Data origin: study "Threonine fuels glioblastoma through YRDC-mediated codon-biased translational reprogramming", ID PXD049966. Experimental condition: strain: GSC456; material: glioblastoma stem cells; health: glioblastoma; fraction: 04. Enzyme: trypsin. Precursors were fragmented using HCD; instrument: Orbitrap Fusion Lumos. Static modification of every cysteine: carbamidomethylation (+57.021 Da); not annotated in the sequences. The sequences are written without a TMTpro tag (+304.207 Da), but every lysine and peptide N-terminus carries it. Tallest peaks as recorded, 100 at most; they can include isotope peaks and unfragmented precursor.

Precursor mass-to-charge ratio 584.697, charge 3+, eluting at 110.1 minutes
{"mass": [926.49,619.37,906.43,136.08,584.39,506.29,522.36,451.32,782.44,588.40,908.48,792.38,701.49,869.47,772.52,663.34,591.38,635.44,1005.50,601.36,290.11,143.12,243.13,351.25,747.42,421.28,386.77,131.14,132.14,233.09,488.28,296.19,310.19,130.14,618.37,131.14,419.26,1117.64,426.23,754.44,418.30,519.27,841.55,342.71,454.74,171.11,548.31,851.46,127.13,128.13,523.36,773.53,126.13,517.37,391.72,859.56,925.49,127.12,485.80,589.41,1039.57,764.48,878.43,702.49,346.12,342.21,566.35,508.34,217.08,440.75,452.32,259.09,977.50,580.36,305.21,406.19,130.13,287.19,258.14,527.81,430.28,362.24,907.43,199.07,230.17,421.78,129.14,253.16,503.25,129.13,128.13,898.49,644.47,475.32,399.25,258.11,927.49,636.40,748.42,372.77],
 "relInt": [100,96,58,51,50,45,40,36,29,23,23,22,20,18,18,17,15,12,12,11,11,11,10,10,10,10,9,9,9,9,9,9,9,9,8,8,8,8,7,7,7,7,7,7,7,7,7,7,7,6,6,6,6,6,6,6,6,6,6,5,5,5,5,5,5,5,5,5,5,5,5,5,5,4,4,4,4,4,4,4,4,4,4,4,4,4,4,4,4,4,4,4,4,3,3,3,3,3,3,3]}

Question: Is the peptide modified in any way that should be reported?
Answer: No, none to report.

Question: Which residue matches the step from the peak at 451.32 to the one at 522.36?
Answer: Gap of 71.04 observed, consistent with residue mass 71.04 for alanine (A).

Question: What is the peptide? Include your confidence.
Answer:
1. LVALASEELAK 0.99

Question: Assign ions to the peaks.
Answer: {"126.13": "tag reporter", "127.12": "tag reporter", "127.13": "tag reporter", "128.13": "tag reporter", "128.13": "tag reporter", "129.13": "tag reporter", "129.14": "tag reporter", "130.13": "tag reporter", "130.14": "tag reporter", "131.14": "tag reporter", "131.14": "tag reporter", "132.14": "tag reporter", "305.21": "cleaved tag", "418.30": "b1", "451.32": "y1", "452.32": "y1 iso1", "517.37": "b2", "522.36": "y2", "523.36": "y2 iso1", "588.40": "b3", "589.41": "b3 iso1", "635.44": "y3", "701.49": "b4", "702.49": "b4 iso1", "764.48": "y4", "772.52": "b5", "773.53": "b5 iso1", "841.55": "b6-18", "859.56": "b6", "1117.64": "b8"}

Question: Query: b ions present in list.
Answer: b1, b2, b3, b4, b5, b6 and b8.